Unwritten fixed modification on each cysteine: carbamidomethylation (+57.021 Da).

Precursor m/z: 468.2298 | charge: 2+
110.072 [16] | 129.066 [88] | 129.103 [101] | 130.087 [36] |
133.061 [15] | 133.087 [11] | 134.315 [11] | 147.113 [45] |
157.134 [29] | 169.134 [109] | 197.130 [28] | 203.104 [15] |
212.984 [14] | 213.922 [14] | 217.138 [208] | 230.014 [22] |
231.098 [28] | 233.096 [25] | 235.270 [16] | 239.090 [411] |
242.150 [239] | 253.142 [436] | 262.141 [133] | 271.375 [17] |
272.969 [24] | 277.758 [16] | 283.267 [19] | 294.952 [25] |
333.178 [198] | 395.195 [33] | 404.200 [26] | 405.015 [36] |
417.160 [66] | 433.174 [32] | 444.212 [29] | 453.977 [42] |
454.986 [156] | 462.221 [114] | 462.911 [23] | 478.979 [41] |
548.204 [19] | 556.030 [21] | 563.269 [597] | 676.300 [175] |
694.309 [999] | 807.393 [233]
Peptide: GAIMTEADK
Confidence in the match: 99%
Elemental formula: C38H66N10O15S
Monoisotopic mass: 934.4430 Da
Mass error: +2.2 ppm
Bond coverage: 7 of 8
Order not shown by the fragments: G1-A2
Ion assignments: b2 129.066; y1-H2O 129.103; y1-NH3 130.087; y1 147.113; TE-CO internal 203.104; TE internal 231.098; MT internal 233.096; b3 242.150; y2 262.141; y3 333.178; y7-H2O++ 395.195; y7++ 404.200; TEAD internal 417.160; MTEA internal 433.174; y4-H2O 444.212; y4 462.221; y5 563.269; y6-H2O 676.300; y6 694.309; y7 807.393

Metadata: The biological material was derived from Homo sapiens. Fragmentation | HCD.